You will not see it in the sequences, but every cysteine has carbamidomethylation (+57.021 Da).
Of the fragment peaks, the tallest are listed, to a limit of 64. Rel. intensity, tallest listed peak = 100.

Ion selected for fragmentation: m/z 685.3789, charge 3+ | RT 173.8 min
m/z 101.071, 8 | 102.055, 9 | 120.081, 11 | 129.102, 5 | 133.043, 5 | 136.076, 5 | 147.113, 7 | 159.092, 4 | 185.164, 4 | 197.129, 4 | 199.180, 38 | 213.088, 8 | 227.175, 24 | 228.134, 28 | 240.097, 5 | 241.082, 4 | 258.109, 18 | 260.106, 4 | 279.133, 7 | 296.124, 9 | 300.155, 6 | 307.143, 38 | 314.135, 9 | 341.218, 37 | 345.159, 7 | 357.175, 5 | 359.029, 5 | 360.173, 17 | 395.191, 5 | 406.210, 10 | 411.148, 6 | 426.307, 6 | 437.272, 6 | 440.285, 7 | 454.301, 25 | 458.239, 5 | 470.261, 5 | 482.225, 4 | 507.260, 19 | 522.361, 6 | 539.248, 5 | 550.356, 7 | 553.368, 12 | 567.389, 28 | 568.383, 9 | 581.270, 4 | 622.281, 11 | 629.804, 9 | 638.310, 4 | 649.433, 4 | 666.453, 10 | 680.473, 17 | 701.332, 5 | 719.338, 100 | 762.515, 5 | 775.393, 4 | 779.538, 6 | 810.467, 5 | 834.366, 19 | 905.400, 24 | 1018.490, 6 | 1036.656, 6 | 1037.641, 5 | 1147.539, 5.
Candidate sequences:
1. LIINLLVQELADPDTVCK | 99%
Modified residues: only the fixed ones | Molecular formula: C91H156N22O29S | Theoretical neutral mass: 2053.1129 Da | Mass error: +0.9 ppm | Intensity explained: 80% | Cleavages seen: 15 of 17 | Protein: Pulmonary surfactant-associated protein B (DPMN_026118, A0A9D4LRY6) | Neutral mass: 2053.115 Da | Stretches of unproven order: I3-N4
Peak annotations: y(1)+ +K (147.11); y(2)+ +C (307.14); y(3)+ +V (406.21); y(4)+ +T (507.26); y(5)+ +D (622.28); y(6)+ +P (719.34); y(6)++ (360.17); y(7)+ +D (834.37); y(8)+ +A (905.40); y(9)+ +L (1018.49); y(10)+ +E (1147.54); b(2)+ +LI (227.18); b(4)+ +IN (454.30); b(5)+ +L (567.39); b(6)+ +L (680.47); b(7)+ +V (779.54); b(9)+ +QE (1036.66); y(1)-H2O+ (129.10); y(6)-H2O+ (701.33); b(4)-NH3+ (437.27); b(5)-NH3+ (550.36); b(7)-NH3+ (762.52); a(2)+ (199.18); a(4)+ (426.31); internal DP (213.09); internal IN (228.13); internal QE-H2O (240.10); internal QE (258.11); internal VC (260.11); internal PDT-H2O (296.12); internal LAD (300.16); internal PDT (314.14); internal IIN (341.22); internal VQE (357.18); internal NLLV (440.29); internal LVQE (470.26); imm(Q) (101.07); imm(E) (102.06); imm(C(cam)) (133.04)

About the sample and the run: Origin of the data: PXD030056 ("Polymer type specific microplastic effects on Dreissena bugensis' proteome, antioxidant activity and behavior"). Sample species: Dreissena rostriformis bugensis. Digestive gland lysed in urea/thiourea/CHAPS buffer, sonicated, reduced, alkylated and trypsin-digested in solution; nano-LC on PepMap C18 (50 cm) with 170 min gradient; Q Exactive HF-X data-dependent acquisition, top 15. The sample: material: digestive gland. The proteins had been digested by trypsin. Recorded on Q Exactive HF-X.